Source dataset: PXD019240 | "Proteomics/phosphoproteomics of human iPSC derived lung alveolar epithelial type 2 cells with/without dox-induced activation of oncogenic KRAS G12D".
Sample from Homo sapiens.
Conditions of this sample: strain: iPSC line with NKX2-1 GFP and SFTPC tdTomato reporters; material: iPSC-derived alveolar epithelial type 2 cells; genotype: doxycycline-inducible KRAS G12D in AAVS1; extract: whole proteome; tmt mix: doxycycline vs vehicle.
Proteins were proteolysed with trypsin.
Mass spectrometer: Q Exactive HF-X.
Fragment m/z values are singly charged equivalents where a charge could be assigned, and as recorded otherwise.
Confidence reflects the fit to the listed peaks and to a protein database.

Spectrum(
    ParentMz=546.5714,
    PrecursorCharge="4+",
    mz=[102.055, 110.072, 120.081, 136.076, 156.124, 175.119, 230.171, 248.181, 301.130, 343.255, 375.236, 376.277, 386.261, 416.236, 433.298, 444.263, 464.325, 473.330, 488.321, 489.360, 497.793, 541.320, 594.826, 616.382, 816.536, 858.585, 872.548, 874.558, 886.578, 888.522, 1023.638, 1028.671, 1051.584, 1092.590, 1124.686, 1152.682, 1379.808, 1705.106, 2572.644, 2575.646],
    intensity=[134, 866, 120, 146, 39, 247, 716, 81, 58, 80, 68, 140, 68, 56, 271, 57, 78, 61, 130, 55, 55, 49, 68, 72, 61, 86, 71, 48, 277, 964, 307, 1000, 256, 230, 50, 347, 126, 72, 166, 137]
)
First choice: [TMT6plex]-AEK[TMT6plex]VHELNEEIGK[TMT6plex]
Confidence: firm, 99%
PTMs: a TMT 6/10/11-plex tag on the N-terminus, a TMT 6/10/11-plex tag on K3 and a TMT 6/10/11-plex tag on K13
Error: -0.1 ppm
Share of listed intensity explained: 42%
Cleavages seen: 6 of 12
Protein: Putative RNA-binding protein Luc7-like 1 (LUC7L, Q9NQ29)
Position in protein: 123-135
Species: Homo sapiens
Precursor neutral mass: 2182.256 Da
Stretches of unproven order: A1-V4, L7-N8, E9-I11
Labelled peaks:
102.055 immonium E
110.072 immonium H
230.171 tag ion
376.277 y1+
433.298 y2+
858.585 a4+
886.578 b4+
1023.638 b5+
1124.686 a6+
1152.682 b6+
1379.808 b8+